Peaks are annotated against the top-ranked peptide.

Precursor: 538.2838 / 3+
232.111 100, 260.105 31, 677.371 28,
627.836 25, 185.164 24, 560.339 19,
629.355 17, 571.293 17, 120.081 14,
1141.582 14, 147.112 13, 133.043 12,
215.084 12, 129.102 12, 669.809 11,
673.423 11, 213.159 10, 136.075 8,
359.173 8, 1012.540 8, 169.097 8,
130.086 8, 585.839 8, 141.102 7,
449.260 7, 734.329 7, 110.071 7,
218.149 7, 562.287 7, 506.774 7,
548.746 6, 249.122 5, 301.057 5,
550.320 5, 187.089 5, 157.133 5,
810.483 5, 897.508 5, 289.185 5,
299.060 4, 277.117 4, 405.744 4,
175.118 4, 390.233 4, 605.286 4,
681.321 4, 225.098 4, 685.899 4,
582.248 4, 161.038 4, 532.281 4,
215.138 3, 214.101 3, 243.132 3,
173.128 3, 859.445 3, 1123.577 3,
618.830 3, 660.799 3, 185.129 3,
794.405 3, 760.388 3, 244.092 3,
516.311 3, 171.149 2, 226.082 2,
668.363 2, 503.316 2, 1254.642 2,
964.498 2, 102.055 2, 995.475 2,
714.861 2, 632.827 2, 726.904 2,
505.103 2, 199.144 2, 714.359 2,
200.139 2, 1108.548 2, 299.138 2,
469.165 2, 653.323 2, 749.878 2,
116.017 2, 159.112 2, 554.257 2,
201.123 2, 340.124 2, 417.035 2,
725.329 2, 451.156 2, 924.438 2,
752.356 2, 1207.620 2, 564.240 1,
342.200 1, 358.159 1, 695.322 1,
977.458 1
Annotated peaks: 147.112 -> y1 +K, 218.149 -> y2 +A, 289.185 -> y3 +A, 390.233 -> y4 +T, 503.316 -> y5 +L, 560.339 -> y6 +G, 673.423 -> y7 +I, 810.483 -> y8 +H, 405.744 -> y8^2, 897.508 -> y9 +S, 449.260 -> y9^2, 1012.540 -> y10 +D, 506.774 -> y10^2, 1141.582 -> y11 +E, 571.293 -> y11^2, 627.836 -> y12^2 +I, 677.371 -> y13^2 +V, 726.904 -> y14^2 +V, 260.105 -> b2 +C[+57.0215]V, 359.173 -> b3 +V, 129.102 -> y1-18, 130.086 -> y1-17, 200.139 -> y2-18, 201.123 -> y2-17, 1123.577 -> y11-18, 562.287 -> y11-18^2, 618.830 -> y12-18^2, 668.363 -> y13-18^2, 133.043 -> a1, 232.111 -> a2, 532.281 -> p-18^3, 171.149 -> internal-VV-28, 185.164 -> internal-VI-28, 199.144 -> internal-VV, 213.159 -> internal-VI, 215.138 -> internal-LT, 225.098 -> internal-SH, 243.132 -> internal-IE, 340.124 -> internal-DSH, 342.200 -> internal-VIE, 358.159 -> internal-IED, 469.165 -> internal-EDSH, 102.055 -> imm. E, 110.071 -> imm. H
Best candidate: C[+57.0215]VVIEDSHIGLTAAK
How sure: 99%
Mass error: +0.3 ppm | Matched intensity: 66% | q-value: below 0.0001 | Protein: Haloacid dehalogenase-like hydrolase domain-containing protein (AXG93_2884s1140, A0A176WM60) | Protein positions: 286-300 | Organism: Marchantia polymorpha | Neutral mass: 1611.830 Da

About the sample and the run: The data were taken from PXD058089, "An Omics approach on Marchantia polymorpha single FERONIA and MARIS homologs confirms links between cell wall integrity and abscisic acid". Sample origin: Marchantia polymorpha. Sample conditions: run type: fraction series; material: thallus with rhizoids; pooled conditions: Tak-1, Tak-2, Mpfer-1, Mpmri-1; extract: strong cation exchange fractionation; fraction: SCX fraction 8. The proteins had been digested by trypsin. Instrument = Q Exactive Plus; fragmentation = HCD.